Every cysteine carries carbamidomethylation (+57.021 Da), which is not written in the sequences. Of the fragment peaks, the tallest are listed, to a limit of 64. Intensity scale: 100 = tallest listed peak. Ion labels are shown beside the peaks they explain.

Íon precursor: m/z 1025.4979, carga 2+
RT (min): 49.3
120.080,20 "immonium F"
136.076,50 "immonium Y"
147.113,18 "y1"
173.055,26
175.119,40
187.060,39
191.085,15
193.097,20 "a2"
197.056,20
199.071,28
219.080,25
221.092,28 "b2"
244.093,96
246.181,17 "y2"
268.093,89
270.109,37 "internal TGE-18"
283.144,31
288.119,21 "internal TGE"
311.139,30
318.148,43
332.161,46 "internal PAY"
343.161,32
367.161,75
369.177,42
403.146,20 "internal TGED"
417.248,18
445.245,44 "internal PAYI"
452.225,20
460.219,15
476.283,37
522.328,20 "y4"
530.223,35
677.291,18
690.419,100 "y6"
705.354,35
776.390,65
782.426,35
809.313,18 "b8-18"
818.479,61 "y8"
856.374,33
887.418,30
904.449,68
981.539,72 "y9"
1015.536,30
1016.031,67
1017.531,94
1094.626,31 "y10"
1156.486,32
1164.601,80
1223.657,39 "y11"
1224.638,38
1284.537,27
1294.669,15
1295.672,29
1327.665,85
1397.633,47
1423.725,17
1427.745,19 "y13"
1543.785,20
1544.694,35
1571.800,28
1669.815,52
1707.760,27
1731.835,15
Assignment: GYTGEDGFELYGAPAYIVK, probability 90%
Modifications: none; Molecular formula: C96H136N20O30; Calculated mass: 2048.9731 Da; Error: +4.0 ppm; Bond coverage: 10 of 18; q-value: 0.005; Protein: Aminomethyltransferase (gcvT, A0A246ET92); Protein's organism: Prevotella intermedia; Residues the ladder does not order: G1-Y2, T3-D6, G7-F8, G12-A13, P14-A15, Y16-I17

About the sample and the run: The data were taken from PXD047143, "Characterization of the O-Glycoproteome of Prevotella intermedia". The biological material was derived from Prevotella intermedia ATCC 25611 = DSM 20706. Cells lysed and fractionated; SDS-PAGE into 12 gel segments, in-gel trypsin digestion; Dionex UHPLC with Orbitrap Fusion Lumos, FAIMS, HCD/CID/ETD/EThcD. Sample conditions: strain: ATCC 25611. Digest: trypsin. The instrument in this experiment was Orbitrap Fusion Lumos.